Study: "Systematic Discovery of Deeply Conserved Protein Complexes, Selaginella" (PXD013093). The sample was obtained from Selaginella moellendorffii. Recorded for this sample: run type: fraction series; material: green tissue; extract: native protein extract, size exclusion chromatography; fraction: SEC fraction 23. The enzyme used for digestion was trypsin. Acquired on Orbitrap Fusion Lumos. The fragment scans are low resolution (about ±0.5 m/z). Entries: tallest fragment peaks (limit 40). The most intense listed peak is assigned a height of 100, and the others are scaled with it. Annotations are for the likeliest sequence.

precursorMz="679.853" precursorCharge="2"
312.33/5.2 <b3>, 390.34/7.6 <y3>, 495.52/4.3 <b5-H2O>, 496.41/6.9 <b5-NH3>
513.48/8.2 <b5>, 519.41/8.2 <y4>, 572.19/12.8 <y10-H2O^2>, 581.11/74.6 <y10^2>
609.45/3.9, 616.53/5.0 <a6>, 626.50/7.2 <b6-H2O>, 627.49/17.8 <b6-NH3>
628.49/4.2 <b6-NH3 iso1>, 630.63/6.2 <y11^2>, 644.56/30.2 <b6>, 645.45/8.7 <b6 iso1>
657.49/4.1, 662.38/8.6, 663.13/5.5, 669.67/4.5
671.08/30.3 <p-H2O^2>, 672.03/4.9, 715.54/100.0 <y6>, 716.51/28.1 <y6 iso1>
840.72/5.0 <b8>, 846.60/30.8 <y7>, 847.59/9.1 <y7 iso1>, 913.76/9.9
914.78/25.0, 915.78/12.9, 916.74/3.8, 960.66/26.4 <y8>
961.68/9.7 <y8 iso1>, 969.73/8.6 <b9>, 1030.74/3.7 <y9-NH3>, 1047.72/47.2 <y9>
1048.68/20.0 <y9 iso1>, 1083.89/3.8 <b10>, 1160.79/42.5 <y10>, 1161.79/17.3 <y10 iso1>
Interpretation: VVLSNMPVENEK - very high
Theoretical neutral mass: 1357.6912 Da; Matched intensity: 88%; Backbone bonds with an ion: 9 of 11; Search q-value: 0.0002; Protein's organism: Selaginella moellendorffii; Measured neutral mass: 1357.691 Da